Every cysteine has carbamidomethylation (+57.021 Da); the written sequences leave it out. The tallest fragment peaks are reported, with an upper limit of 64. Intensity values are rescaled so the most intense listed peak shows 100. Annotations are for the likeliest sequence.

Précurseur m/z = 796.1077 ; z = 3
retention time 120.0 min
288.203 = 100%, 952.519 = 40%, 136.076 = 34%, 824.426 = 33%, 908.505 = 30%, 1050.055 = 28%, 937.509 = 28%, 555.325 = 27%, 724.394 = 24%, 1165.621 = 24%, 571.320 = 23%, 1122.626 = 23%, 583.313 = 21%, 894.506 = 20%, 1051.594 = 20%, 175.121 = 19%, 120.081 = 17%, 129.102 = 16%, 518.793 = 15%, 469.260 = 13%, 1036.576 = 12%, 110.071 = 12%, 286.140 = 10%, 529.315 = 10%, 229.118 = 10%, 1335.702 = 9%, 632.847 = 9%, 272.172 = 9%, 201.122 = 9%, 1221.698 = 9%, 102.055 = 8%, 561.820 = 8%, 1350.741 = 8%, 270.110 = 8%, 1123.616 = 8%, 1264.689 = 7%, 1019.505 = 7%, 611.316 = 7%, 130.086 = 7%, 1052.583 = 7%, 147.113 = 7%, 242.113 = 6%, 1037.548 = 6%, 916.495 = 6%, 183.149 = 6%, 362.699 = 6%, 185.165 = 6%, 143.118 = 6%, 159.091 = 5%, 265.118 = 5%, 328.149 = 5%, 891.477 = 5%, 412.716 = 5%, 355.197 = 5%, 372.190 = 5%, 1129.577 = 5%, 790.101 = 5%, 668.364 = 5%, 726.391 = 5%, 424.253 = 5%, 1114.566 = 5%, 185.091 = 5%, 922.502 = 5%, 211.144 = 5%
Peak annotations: y1 +R 175.121, y2 +I 288.203, y5 +PAD 571.320, y9 952.519, y10 +V 1051.594, y11 +A 1122.626, y11++ 561.820, y12 +V 1221.698, y13 +E 1350.741, y18++ 916.495, b5 555.325, b7++ +PG 355.197, b8 +D 824.426, b8++ 412.716, b9 +I 937.509, b9++ 469.260, b10 +V 1036.576, b10++ 518.793, b11 +E 1165.621, b11++ 583.313, b12 +V 1264.689, b12++ 632.847, b13++ +A 668.364, b18++ 908.505, b21++ +PAD 1050.055, prec-H2O+++ 790.101, int. DI-CO 201.122, int. DI 229.118, int. PGD 270.110, int. GDI 286.140, immonium E 102.055
Matches: {"ARDIVPGDIVEVAVGD(-18.01)KVPADIR": 0.45, "ARDIVPGDIVEVAVGD(-18.01)KVPADLR": 0.45}
The sequence fits with Ile and with Leu.
Neutral mass: 2385.301 Da

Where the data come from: Sample: Mus musculus. Experimental condition: genotype: wild type; material: skeletal muscle; extract: integral membrane fraction (carbonate-extracted); time: adult. The enzyme used for digestion was trypsin.